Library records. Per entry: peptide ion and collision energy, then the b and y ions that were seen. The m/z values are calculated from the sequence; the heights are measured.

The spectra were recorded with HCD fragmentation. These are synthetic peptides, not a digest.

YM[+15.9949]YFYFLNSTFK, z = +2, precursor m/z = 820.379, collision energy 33
add_peak(147.113, 7.0) [y1] add_peak(294.181, 13.0) [y2]
add_peak(311.106, 100.0) [b2] add_peak(395.229, 10.0) [y3]
add_peak(474.169, 31.0) [b3] add_peak(482.261, 21.0) [y4]
add_peak(596.304, 30.0) [y5] add_peak(621.238, 8.0) [b4]
add_peak(709.388, 31.0) [y6] add_peak(856.456, 45.0) [y7]
add_peak(1019.520, 60.0) [y8] add_peak(1166.588, 38.0) [y9]
add_peak(1329.651, 58.0) [y10]

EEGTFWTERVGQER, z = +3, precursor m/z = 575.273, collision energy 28
add_peak(175.119, 2.0) [y1] add_peak(259.092, 4.0) [b2]
add_peak(372.709, 3.0) [y6++] add_peak(437.230, 7.0) [y7++]
add_peak(487.754, 46.0) [y8++] add_peak(489.242, 4.0) [y4]
add_peak(580.794, 100.0) [y9++] add_peak(588.310, 1.0) [y5]
add_peak(654.328, 67.0) [y10++] add_peak(704.852, 8.0) [y11++]
add_peak(733.363, 56.0) [y12++] add_peak(797.884, 4.0) [y13++]

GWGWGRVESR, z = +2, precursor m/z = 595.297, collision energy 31
add_peak(175.119, 18.0) [y1] add_peak(244.108, 24.0) [b2]
add_peak(262.151, 100.0) [y2] add_peak(301.130, 4.0) [b3]
add_peak(391.194, 3.0) [y3] add_peak(473.746, 8.0) [y8++]
add_peak(490.262, 10.0) [y4] add_peak(566.786, 3.0) [y9++]
add_peak(700.331, 3.0) [b6] add_peak(799.400, 7.0) [b7]
add_peak(928.442, 65.0) [b8] add_peak(946.485, 10.0) [y8]
add_peak(1015.474, 11.0) [b9]

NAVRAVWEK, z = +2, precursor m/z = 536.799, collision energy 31
add_peak(147.113, 100.0) [y1] add_peak(186.087, 11.0) [b2]
add_peak(276.155, 24.0) [y2] add_peak(285.156, 6.0) [b3]
add_peak(306.185, 2.0) [b6++] add_peak(399.224, 5.0) [b7++]
add_peak(441.257, 5.0) [b4] add_peak(444.259, 4.0) [y7++]
add_peak(462.235, 17.0) [y3] add_peak(463.746, 6.0) [b8++]
add_peak(479.777, 11.0) [y8++] add_peak(512.294, 9.0) [b5]
add_peak(561.303, 3.0) [y4] add_peak(611.362, 48.0) [b6]
add_peak(632.340, 4.0) [y5] add_peak(788.441, 7.0) [y6]
add_peak(797.442, 59.0) [b7] add_peak(887.510, 11.0) [y7]
add_peak(926.484, 63.0) [b8] add_peak(958.547, 2.0) [y8]

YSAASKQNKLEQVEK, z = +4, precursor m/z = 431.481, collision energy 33
add_peak(147.113, 69.0) [y1] add_peak(251.103, 25.0) [b2]
add_peak(276.155, 43.0) [y2] add_peak(322.140, 3.0) [b3]
add_peak(373.208, 6.0) [y6++] add_peak(375.224, 27.0) [y3]
add_peak(415.238, 14.0) [y10+++] add_peak(437.256, 7.0) [y7++]
add_peak(444.249, 22.0) [y11+++] add_peak(467.928, 35.0) [y12+++]
add_peak(491.607, 39.0) [y13+++] add_peak(494.277, 9.0) [y8++]
add_peak(503.282, 24.0) [y4] add_peak(520.618, 33.0) [y14+++]
add_peak(546.296, 6.0) [b10++] add_peak(558.306, 13.0) [y9++]
add_peak(610.817, 4.0) [b11++] add_peak(622.354, 28.0) [y10++]
add_peak(632.325, 56.0) [y5] add_peak(665.870, 72.0) [y11++]
add_peak(701.388, 100.0) [y12++] add_peak(736.907, 14.0) [y13++]
add_peak(745.409, 43.0) [y6] add_peak(873.504, 9.0) [y7]
add_peak(987.547, 13.0) [y8] add_peak(1115.605, 10.0) [y9]

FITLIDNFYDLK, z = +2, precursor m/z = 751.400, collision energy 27
add_peak(147.113, 6.0) [y1] add_peak(260.197, 12.0) [y2]
add_peak(261.160, 53.0) [b2] add_peak(362.207, 37.0) [b3]
add_peak(375.224, 10.0) [y3] add_peak(475.292, 15.0) [b4]
add_peak(514.258, 5.0) [y8++] add_peak(538.287, 9.0) [y4]
add_peak(570.800, 2.0) [y9++] add_peak(588.376, 4.0) [b5]
add_peak(621.324, 7.0) [y10++] add_peak(685.356, 7.0) [y5]
add_peak(703.403, 1.0) [b6] add_peak(799.398, 16.0) [y6]
add_peak(914.425, 68.0) [y7] add_peak(964.514, 1.0) [b8]
add_peak(1027.510, 77.0) [y8] add_peak(1140.594, 32.0) [y9]
add_peak(1241.641, 100.0) [y10] add_peak(1354.725, 2.0) [y11]
add_peak(1355.688, 2.0) [b11]

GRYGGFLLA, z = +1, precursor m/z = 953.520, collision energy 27
add_peak(214.130, 27.0) [b2] add_peak(377.193, 11.0) [b3]
add_peak(491.236, 10.0) [b5] add_peak(638.305, 12.0) [b6]
add_peak(740.398, 8.0) [y7] add_peak(751.389, 37.0) [b7]
add_peak(864.473, 100.0) [b8] add_peak(896.499, 9.0) [y8]

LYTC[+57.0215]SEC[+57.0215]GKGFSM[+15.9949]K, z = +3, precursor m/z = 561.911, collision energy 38
add_peak(147.113, 90.9) [y1] add_peak(277.155, 90.9) [b2]
add_peak(294.148, 45.5) [y2] add_peak(378.202, 9.1) [b3]
add_peak(381.180, 54.5) [y3] add_peak(465.712, 27.3) [y8++]
add_peak(528.249, 18.2) [y4] add_peak(530.234, 18.2) [y9++]
add_peak(573.750, 45.5) [y10++] add_peak(585.270, 100.0) [y5]
add_peak(653.765, 63.6) [y11++] add_peak(704.289, 45.5) [y12++]
add_peak(713.365, 18.2) [y6] add_peak(770.387, 54.5) [y7]
add_peak(930.417, 63.6) [y8] add_peak(1059.460, 18.2) [y9]
add_peak(1146.492, 63.6) [y10]

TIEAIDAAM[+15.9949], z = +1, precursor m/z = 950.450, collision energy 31
add_peak(166.053, 42.0) [y1] add_peak(215.139, 55.0) [b2]
add_peak(237.090, 45.0) [y2] add_peak(308.127, 15.0) [y3]
add_peak(344.182, 62.0) [b3] add_peak(415.219, 100.0) [b4]
add_peak(423.154, 22.0) [y4] add_peak(528.303, 8.0) [b5]
add_peak(536.238, 10.0) [y5] add_peak(643.330, 11.0) [b6]
add_peak(714.367, 7.0) [b7] add_peak(785.404, 2.0) [b8]

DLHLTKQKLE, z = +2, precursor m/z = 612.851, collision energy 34
add_peak(148.060, 60.0) [y1] add_peak(229.118, 26.0) [b2]
add_peak(261.145, 30.0) [y2] add_peak(366.177, 100.0) [b3]
add_peak(389.239, 18.0) [y3] add_peak(418.735, 3.0) [b7++]
add_peak(430.266, 2.0) [y7++] add_peak(479.261, 23.0) [b4]
add_peak(482.782, 24.0) [b8++] add_peak(498.795, 64.0) [y8++]
add_peak(517.298, 9.0) [y4] add_peak(539.324, 44.0) [b9++]
add_peak(555.338, 12.0) [y9++] add_peak(580.309, 12.0) [b5]
add_peak(645.393, 9.0) [y5] add_peak(708.404, 5.0) [b6]
add_peak(746.441, 22.0) [y6] add_peak(836.462, 7.0) [b7]
add_peak(859.525, 23.0) [y7] add_peak(996.584, 4.0) [y8]

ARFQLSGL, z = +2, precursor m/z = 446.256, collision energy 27
add_peak(132.102, 66.0) [y1] add_peak(189.123, 85.0) [y2]
add_peak(228.146, 5.0) [b2] add_peak(252.140, 6.0) [b4++]
add_peak(276.155, 23.0) [y3] add_peak(308.682, 3.0) [b5++]
add_peak(352.198, 6.0) [b6++] add_peak(375.214, 5.0) [b3]
add_peak(380.709, 8.0) [b7++] add_peak(389.239, 3.0) [y4]
add_peak(503.272, 45.0) [b4] add_peak(616.357, 67.0) [b5]
add_peak(703.389, 100.0) [b6] add_peak(760.410, 77.0) [b7]